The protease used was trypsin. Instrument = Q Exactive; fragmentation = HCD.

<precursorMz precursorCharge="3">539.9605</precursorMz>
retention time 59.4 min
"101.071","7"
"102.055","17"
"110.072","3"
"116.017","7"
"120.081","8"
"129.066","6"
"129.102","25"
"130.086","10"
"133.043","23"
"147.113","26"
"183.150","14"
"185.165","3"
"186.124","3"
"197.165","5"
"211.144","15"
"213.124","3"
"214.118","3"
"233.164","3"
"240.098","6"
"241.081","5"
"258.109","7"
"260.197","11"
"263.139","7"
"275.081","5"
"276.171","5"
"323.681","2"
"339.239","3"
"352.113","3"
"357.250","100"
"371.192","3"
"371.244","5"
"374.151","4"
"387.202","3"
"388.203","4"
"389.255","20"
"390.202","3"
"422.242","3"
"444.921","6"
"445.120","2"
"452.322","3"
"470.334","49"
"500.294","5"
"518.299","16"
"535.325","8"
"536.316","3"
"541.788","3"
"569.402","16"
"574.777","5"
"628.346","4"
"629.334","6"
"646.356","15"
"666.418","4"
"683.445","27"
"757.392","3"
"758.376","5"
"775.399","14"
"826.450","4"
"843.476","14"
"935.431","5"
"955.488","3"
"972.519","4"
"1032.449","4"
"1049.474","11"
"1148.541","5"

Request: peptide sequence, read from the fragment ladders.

Taking the precursor at m/z 539.9605 with its charge of 3+, we get a neutral mass of 1616.860 Da.

y-ion ladder, read starting at the C-terminus, from H2O plus a proton (19.018):
y1 147.113: +128.095 = K
y2 260.197: +113.084 = L/I
y3 357.250: +97.053 = P
y4 470.334: +113.084 = L/I
y5 569.402: +99.068 = V
y6 683.445: +114.043 = N
y7 843.476: +160.031 = C(+57.02)
y8 972.519: +129.043 = E
Last y ion to whole peptide (MH+): 645.35 = unidentified residues

b series, read from the N-terminus, starting from a proton (1.007):
b2 276.171: +275.164 = a mass that would fit F + K
b3 389.255: +113.084 = L/I
b4 518.299: +129.044 = E
b5 646.356: +128.057 = Q
b6 775.399: +129.043 = E
b7 935.431: +160.032 = C(+57.02)
b8 1049.474: +114.043 = N
b9 1148.541: +99.067 = V

Partial sequence: [gap 275.164]LEQEC(cam)NVLPLK. L = Leu or Ile.

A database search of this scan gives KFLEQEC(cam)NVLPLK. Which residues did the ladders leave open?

275.164 = KF (calculated 275.163)
The whole peptide comes to 1616.860 Da, against 1616.860 measured.

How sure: 99%
Assigned peaks: 147.113 (y1); 260.197 (y2); 357.250 (y3); 470.334 (y4); 569.402 (y5); 683.445 (y6); 843.476 (y7); 422.242 (y7(2+)); 972.519 (y8); 276.171 (b2); 389.255 (b3); 518.299 (b4); 646.356 (b5); 323.681 (b5(2+)); 775.399 (b6); 388.203 (b6(2+)); 935.431 (b7); 1049.474 (b8); 1148.541 (b9); 574.777 (b9(2+)); 129.102 (y1-18); 130.086 (y1-17); 339.239 (y3-18); 452.322 (y4-18); 666.418 (y6-17); 826.450 (y7-17); 955.488 (y8-17); 541.788 (y9-18(2+)); 371.244 (b3-18); 186.124 (b3-18(2+)); 628.346 (b5-18); 629.334 (b5-17); 757.392 (b6-18); 758.376 (b6-17); 1032.449 (b8-17); 183.150 (internal-LP-28); 211.144 (internal-LP); 214.118 (internal-NV); 240.098 (internal-EQ-18); 258.109 (internal-EQ); 275.081 (internal-C(cam)N); 371.192 (internal-LEQ); 374.151 (internal-C(cam)NV); 390.202 (internal-FLE); 101.071 (imm. Q); 102.055 (imm. E); 120.081 (imm. F); 133.043 (imm. C(cam))